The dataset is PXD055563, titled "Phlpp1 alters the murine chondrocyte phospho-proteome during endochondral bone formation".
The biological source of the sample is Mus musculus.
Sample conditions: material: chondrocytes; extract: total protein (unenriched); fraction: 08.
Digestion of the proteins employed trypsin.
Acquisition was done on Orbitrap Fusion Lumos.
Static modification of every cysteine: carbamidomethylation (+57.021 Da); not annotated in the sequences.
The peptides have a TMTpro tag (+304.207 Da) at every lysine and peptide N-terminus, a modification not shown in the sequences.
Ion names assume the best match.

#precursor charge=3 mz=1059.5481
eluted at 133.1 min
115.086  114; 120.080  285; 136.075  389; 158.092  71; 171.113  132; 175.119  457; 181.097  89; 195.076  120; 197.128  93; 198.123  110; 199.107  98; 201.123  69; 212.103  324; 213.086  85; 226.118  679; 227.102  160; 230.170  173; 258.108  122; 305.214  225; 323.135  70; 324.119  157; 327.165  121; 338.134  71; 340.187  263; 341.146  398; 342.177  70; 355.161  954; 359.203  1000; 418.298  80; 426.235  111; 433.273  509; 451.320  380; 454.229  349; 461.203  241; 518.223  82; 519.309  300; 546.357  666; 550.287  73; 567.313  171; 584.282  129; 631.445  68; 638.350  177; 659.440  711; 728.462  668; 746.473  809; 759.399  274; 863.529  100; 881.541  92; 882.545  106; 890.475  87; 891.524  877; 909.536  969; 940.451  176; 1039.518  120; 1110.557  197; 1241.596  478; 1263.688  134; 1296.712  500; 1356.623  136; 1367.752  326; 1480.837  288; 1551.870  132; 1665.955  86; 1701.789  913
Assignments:
* 909.54 = b5+
* 355.16 = int(PQE)
* 1701.79 = y14+
* 891.52 = b5-H2O+
* 746.47 = b4+
* 659.44 = b3+
* 226.12 = int(PQ)
* 728.46 = b4-H2O+
* 546.36 = b2+
* 433.27 = b1+
* 1241.60 = y10+
* 175.12 = y1+
* 136.08 = immonium Y
* 454.23 = int(PQEV)
* 120.08 = immonium F
* 461.20 = int(PTFD)
* 305.21 = intact tag
* 1110.56 = y9+
* 940.45 = y7+
* 567.31 = int(PQEVI)
* 1356.62 = y11+
* 1263.69 = b8+
* 171.11 = int(AV)
* 584.28 = y4+
* 258.11 = int(QE)
* 1039.52 = y8+
* 198.12 = int(PQ-CO)
* 199.11 = int(PT)
* 881.54 = a5+
* 181.10 = int(PT-H2O)
* 518.22 = int(YPQE)
* 158.09 = y1-NH3+
* 201.12 = int(IS)
* 631.45 = a3+
Candidate: QLISYPQEVIPTFDMAVNEIFFDR
Confidence: 99%
Could also be: none close
Mass error: +0.0 ppm; Bond coverage: 14 of 23; Source protein: DNA replication licensing factor MCM4 (Mcm4, P49717); Residues: 224-247; Precursor neutral mass: 3175.622 Da; Stretches of unproven order: P6-E8, V9-I10, P11-F13, N18-I20, F21-D23